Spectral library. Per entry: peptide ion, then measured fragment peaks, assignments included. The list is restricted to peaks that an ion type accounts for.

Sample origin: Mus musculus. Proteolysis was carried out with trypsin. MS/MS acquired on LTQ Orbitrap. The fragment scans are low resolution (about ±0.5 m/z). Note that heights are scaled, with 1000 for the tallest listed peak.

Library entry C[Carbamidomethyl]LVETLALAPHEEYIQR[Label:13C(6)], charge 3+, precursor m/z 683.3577
274.21 | 72 (b2+); 373.34 | 133 (b3+); 374.33 | 11 (b3+ 13C); 490.90 | 144 (y7++); 502.20 | 43 (b4+)
539.43 | 265 (y8++); 575.00 | 343 (y9++); 631.36 | 71 (y10++); 667.12 | 251 (y11++); 723.61 | 135 (y12++ or b13-H2O++)
769.40 | 30 (b7-H2O+); 770.53 | 14 (b7-H2O+ 13C); 773.95 | 171 (y13++); 829.82 | 90 (y14-H2O++ or y14-NH3++); 838.71 | 606 (y14++)
888.15 | 1000 (y15++); 1077.56 | 116 (y8+); 1078.56 | 31 (y8+ 13C); 1148.54 | 31 (y9+); 1149.58 | 18 (y9+ 13C)
Confidence in the match: 99%

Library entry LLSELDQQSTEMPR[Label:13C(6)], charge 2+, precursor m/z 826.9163
278.15 | 279 (y2+); 409.33 | 582 (y3+); 425.15 | 50 (b4-H2O+); 443.27 | 56 (b4+); 538.47 | 127 (y4+ or b5-H2O+)
639.28 | 319 (y5+); 671.34 | 128 (b6+); 705.04 | 99 (y12-H2O++); 713.92 | 139 (y12++); 726.52 | 418 (y6+)
781.51 | 51 (b7-H2O+); 854.61 | 281 (y7+); 909.61 | 100 (b8-H2O+); 927.62 | 180 (b8+); 982.48 | 312 (y8+)
996.68 | 82 (b9-H2O+); 1014.45 | 198 (b9+); 1097.52 | 613 (y9+); 1115.78 | 82 (b10+); 1210.85 | 260 (y10+)
1226.69 | 339 (b11-H2O+); 1244.65 | 1000 (b11+); 1339.64 | 132 (y11+); 1340.77 | 57 (y11+ 13C); 1375.63 | 925 (b12+)
Confidence in the match: 99%

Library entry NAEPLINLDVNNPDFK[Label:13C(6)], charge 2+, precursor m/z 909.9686
300.27 | 46 (y2+); 315.18 | 54 (b3+); 508.15 | 36 (b5-NH3+); 512.40 | 195 (y4+); 621.45 | 39 (b6-NH3+)
626.36 | 74 (y5+); 638.38 | 154 (b6+); 639.34 | 27 (b6+ 13C); 723.40 | 39 (y6-NH3+); 740.50 | 136 (y6+)
741.45 | 31 (y6+ 13C); 753.11 | 1000 (y13++); 817.52 | 159 (y14++); 839.53 | 112 (y7+); 848.60 | 82 (b8-NH3+)
865.54 | 66 (b8+); 901.30 | 116 (precursor-H2O++); 954.55 | 216 (y8+); 955.55 | 33 (y8+ 13C); 980.46 | 52 (b9+)
1062.63 | 50 (b10-NH3+); 1067.69 | 100 (y9+); 1068.60 | 51 (y9+ 13C); 1079.48 | 91 (b10+); 1080.46 | 20 (b10+ 13C)
1164.67 | 24 (y10-NH3+); 1181.63 | 483 (y10+); 1182.69 | 135 (y10+ 13C); 1193.52 | 38 (b11+); 1194.68 | 24 (b11+ 13C)
1290.72 | 57 (b12-NH3+); 1294.80 | 109 (y11+); 1295.83 | 22 (y11+ 13C); 1307.59 | 200 (b12+); 1308.77 | 52 (b12+ 13C)
1407.78 | 31 (y12+); 1504.81 | 639 (y13+); 1505.95 | 229 (y13+ 13C); 1519.80 | 90 (b14+); 1520.72 | 39 (b14+ 13C)
1649.95 | 23 (b15-NH3+); 1666.93 | 29 (b15+); 1667.92 | 27 (b15+ 13C)
Confidence in the match: 99%

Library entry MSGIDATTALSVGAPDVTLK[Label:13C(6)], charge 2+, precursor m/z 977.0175
367.49 | 37 (y3+); 660.48 | 42 (y6-H2O+); 676.45 | 56 (b7+); 678.47 | 413 (y6+); 749.54 | 349 (y7+)
806.53 | 1000 (y8+); 820.57 | 37 (a9+); 830.52 | 124 (b9-H2O+); 848.38 | 93 (b9+); 905.55 | 176 (y9+)
933.55 | 114 (a10+); 943.48 | 163 (b10-H2O+); 961.40 | 139 (b10+); 992.83 | 406 (y10+); 1030.54 | 64 (b11-H2O+)
1105.59 | 246 (y11+); 1129.48 | 265 (b12-H2O+); 1147.48 | 183 (b12+); 1176.80 | 105 (y12+); 1204.42 | 93 (b13+)
1257.54 | 193 (b14-H2O+); 1275.59 | 156 (b14+); 1277.85 | 162 (y13+); 1378.84 | 54 (y14+); 1487.79 | 35 (b16+)
1586.69 | 35 (b17+)
Confidence in the match: 99%

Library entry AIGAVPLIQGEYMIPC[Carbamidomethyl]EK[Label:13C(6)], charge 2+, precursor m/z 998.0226
384.28 | 55 (a5+); 412.24 | 75 (b5+); 539.31 | 1000 (y4+); 652.46 | 105 (y5+); 735.49 | 86 (b8+)
783.38 | 37 (y6+); 792.43 | 350 (y13++); 842.02 | 86 (y14++); 863.56 | 46 (b9+); 946.49 | 63 (y7+)
1049.69 | 54 (b11+); 1075.54 | 31 (y8+); 1132.41 | 175 (y9+); 1133.44 | 38 (y9+ 13C); 1212.55 | 54 (b12+)
1243.64 | 37 (y10-NH3+); 1260.62 | 118 (y10+); 1343.71 | 130 (b13+); 1344.85 | 47 (b13+ 13C); 1373.60 | 71 (y11+)
1428.82 | 59 (a14+); 1583.89 | 730 (y13+)
Confidence in the match: 99%